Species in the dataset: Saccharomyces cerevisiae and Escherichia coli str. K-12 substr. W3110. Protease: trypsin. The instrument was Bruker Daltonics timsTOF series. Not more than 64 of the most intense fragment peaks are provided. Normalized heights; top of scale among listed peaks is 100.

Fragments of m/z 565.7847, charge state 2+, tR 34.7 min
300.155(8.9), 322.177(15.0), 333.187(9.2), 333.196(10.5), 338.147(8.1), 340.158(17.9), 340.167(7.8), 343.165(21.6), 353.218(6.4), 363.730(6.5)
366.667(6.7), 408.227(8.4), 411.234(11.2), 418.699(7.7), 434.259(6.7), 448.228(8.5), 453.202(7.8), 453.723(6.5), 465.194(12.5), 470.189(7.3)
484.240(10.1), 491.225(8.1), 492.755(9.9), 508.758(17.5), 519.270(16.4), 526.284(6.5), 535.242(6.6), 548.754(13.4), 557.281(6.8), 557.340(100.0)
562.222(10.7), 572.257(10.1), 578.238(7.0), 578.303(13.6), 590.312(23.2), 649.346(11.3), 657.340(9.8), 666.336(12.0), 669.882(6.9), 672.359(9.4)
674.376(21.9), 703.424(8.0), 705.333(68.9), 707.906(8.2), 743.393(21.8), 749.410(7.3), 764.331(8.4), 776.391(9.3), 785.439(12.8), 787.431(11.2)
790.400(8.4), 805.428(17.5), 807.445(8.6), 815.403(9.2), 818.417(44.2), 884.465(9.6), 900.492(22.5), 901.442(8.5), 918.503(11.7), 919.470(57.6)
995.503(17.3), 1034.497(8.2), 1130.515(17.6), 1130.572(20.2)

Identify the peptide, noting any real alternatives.
NPTIDAWWK
Confidence: 99%

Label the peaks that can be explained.
705.333: y5 | 919.470: y7 | 818.417: y6 | 590.312: y4 | 508.758: y8²⁺ | 519.270: y3 | 333.196: y2 | 300.155: int. IDA | 901.442: y7-H2O | 408.227: b4-H2O | 557.281: precursor-NH3²⁺